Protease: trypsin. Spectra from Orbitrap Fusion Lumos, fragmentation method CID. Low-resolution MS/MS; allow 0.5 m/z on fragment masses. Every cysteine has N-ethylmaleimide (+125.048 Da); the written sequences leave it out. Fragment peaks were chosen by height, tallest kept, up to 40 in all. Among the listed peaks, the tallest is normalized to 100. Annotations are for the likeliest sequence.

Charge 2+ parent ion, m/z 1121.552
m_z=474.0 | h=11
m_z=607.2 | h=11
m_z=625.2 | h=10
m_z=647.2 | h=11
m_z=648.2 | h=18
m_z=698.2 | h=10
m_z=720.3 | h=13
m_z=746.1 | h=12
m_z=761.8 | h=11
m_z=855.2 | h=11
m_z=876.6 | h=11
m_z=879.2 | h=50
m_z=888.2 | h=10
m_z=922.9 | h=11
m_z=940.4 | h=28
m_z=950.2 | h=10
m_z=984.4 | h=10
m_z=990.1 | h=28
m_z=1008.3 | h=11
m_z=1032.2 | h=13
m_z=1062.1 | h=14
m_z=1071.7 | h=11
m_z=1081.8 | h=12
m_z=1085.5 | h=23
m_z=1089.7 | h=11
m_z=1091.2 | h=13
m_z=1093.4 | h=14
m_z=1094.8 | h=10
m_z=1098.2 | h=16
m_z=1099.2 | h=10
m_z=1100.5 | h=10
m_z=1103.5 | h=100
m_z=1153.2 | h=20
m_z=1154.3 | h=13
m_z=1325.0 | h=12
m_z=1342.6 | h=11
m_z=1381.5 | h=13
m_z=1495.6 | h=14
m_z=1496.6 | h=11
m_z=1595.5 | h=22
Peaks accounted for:
- y4, 474.0
- y9, 990.1
- y10, 1153.2
- y12, 1381.5
- y14, 1595.5
- b6, 647.2
- b7, 746.1
- y10 iso1, 1154.3
Sequence: GYEVVVVDN(+0.98)LYNSSEVALDR
P(correct): 0.70
Competing matches: -
Measured neutral mass: 2241.089 Da